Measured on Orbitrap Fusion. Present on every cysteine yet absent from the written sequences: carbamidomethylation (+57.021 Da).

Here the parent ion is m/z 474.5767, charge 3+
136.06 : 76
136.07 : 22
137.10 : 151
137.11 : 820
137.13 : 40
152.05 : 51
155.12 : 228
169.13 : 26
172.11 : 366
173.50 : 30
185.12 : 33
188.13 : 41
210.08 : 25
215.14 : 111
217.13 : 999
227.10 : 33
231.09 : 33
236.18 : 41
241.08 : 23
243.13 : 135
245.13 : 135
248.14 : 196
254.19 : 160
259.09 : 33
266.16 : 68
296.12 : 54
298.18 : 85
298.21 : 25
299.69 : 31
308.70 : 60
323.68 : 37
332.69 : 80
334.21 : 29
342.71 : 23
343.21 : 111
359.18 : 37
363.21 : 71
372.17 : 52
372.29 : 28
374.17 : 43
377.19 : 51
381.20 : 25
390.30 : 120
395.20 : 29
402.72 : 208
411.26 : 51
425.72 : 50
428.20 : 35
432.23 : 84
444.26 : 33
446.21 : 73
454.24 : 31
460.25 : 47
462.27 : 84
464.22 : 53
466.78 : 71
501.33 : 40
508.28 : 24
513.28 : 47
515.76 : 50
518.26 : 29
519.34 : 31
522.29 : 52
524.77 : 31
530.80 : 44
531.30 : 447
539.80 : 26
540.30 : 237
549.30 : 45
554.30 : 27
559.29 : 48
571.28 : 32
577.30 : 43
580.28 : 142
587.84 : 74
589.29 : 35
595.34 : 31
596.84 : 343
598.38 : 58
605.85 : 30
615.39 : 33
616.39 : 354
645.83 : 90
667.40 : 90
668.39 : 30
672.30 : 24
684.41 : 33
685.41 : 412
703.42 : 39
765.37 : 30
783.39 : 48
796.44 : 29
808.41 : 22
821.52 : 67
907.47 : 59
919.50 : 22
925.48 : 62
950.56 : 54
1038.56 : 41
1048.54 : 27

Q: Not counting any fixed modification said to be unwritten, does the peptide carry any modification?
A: Yes, this peptide has a heavy SILAC label on K5, phosphorylation on S6, a heavy SILAC label on K9 and a heavy SILAC label on K11.

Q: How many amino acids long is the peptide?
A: Peptide length = 11 residues.

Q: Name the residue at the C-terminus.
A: K (lysine).

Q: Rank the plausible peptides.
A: MLEEK[Label:13C(6)15N(2)]S[Phospho]PEK[Label:13C(6)15N(2)]VK[Label:13C(6)15N(2)], almost certain, 99%

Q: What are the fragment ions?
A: 137.11 is y1-H2O, 155.12 is y1, 215.14 is int(LE-CO), 217.13 is a2, 227.10 is int(PE), 231.09 is int(EE-CO), 236.18 is y2-H2O, 241.08 is int(EE-H2O), 243.13 is int(LE), 245.13 is b2, 248.14 is int(EK[Label:13C(6)15N(2)]-H2O), 254.19 is y2, 259.09 is int(EE), 266.16 is int(EK[Label:13C(6)15N(2)]), 299.69 is y5-H2O(2+), 308.70 is y5(2+), 343.21 is y6-H3PO4(2+), 363.21 is int(PEK[Label:13C(6)15N(2)]), 372.17 is int(LEE), 372.29 is y3-H2O, 374.17 is b3, 377.19 is int(EEK[Label:13C(6)15N(2)]-H2O), 390.30 is y3, 395.20 is int(EEK[Label:13C(6)15N(2)]), 411.26 is y7-H3PO4(2+), 460.25 is y7(2+), 462.27 is int(PEK[Label:13C(6)15N(2)]V), 501.33 is y4-H2O, 508.28 is int(LEEK[Label:13C(6)15N(2)]), 515.76 is y8-H2O(2+), 519.34 is y4, 524.77 is y8(2+), 540.30 is y9-H3PO4(2+), 580.28 is y9-H2O(2+), 589.29 is y9(2+), 596.84 is y10-H3PO4(2+), 598.38 is y5-H2O, 616.39 is y5, 645.83 is y10(2+), 685.41 is y6-H3PO4, 765.37 is y6-H2O, 783.39 is y6, 821.52 is y7-H3PO4, 919.50 is y7, 950.56 is y8-H3PO4, 1048.54 is y8

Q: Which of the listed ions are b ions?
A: b2 and b3.

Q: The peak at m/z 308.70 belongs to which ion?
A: The signal at m/z 308.70 corresponds to y5(2+), namely the last 5 residues (PEKVK), charge 2+.

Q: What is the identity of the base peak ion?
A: mz=217.13; ion=a2; description=the first 2 residues (ML), charge 1+, minus CO

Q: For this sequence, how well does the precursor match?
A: Since the calculated m/z is 474.5772, the error works out to -1.2 ppm.